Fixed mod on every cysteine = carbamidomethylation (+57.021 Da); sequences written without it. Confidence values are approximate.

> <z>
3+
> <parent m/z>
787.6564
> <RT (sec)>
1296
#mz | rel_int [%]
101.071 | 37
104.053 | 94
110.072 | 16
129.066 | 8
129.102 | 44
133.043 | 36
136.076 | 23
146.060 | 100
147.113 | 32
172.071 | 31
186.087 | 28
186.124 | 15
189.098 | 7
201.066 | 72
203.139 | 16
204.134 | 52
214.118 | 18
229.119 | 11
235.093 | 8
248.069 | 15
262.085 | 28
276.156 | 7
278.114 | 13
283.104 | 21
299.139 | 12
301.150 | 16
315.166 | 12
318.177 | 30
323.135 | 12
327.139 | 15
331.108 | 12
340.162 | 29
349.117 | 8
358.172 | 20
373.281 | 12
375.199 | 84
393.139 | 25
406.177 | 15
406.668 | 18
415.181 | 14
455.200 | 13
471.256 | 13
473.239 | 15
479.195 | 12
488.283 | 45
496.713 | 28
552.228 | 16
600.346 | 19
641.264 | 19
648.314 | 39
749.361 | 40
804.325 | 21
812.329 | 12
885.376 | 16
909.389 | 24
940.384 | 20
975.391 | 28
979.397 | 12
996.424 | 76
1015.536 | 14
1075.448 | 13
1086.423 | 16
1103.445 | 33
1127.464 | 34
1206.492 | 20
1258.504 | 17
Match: WDRQGENGQM(ox)M(ox)SCTCLGNGK - moderate, 70% / W(ox)DRQGENGQM(ox)MSCTCLGNGK - very weak, 20%
Positional isomers that this scan does not fully resolve.
Protein: Fibronectin (FN1, Q28377)
Taxon: Equus caballus
Measured neutral mass: 2359.947 Da
Ions assigned (best match): 101.071 -> Imm-Q, 104.053 -> Imm-M, 129.102 -> y1-H2O, 133.043 -> Imm-C(cam), 147.113 -> y1, 186.124 -> y2-H2O, 204.134 -> y2, 301.150 -> y3-NH3, 318.177 -> y3, 331.108 -> internal SCT-H2O, 349.117 -> internal SCT, 358.172 -> y4-NH3, 375.199 -> y4, 455.200 -> y8 2+, 471.256 -> y5-NH3, 488.283 -> y5, 648.314 -> y6, 749.361 -> y7, 909.389 -> y8, 979.397 -> y9-NH3, 996.424 -> y9

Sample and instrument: Species of origin: Equus caballus. Conditions of this sample: material: synovial fluid; extract: ProteoMiner depleted. The digest was prepared with trypsin. MS used: Q Exactive.